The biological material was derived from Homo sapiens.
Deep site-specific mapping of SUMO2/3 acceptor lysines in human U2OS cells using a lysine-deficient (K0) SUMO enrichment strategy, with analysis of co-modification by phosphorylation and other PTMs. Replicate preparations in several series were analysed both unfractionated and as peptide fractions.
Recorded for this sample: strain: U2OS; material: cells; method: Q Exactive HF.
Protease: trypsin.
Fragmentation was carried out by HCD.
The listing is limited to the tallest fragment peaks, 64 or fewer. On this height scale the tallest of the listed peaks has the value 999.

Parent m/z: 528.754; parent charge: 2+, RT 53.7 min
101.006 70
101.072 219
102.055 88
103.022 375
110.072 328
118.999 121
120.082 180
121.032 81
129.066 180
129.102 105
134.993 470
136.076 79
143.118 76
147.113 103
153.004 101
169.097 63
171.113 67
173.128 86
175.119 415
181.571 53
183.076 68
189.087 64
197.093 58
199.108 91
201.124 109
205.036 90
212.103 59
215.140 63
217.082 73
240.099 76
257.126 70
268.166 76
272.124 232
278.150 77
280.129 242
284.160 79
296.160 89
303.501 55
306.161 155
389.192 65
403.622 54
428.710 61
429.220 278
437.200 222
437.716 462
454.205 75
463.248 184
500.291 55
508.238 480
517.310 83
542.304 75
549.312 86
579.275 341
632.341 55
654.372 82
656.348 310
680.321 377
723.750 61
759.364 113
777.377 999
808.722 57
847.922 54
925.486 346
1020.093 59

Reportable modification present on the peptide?
Yes, the peptide has cyclisation to pyroglutamate on the N-terminus.

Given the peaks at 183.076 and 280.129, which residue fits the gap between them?
The residue mass of proline (P) is 97.053, which matches the gap of 97.053.

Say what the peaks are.
- 175.119: y1
- 306.161: y2
- 437.200: y3
- 508.238: y4
- 579.275: y5
- 680.321: y6
- 777.377: y7
- 389.192: y7 2+
- 437.716: y8 2+
- 183.076: b2
- 280.129: b3
- 759.364: y7-H2O
- 428.710: y8-H2O 2+
- 278.150: internal PPT-H2O
- 296.160: internal PPT
- 101.072: immonium Q

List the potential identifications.
* [Gln->pyro-Glu]-QAPPTAAMMR [confident]

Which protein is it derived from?
Zinc finger protein 462 (ZNF462, Q96JM2), residues 1149 to 1158.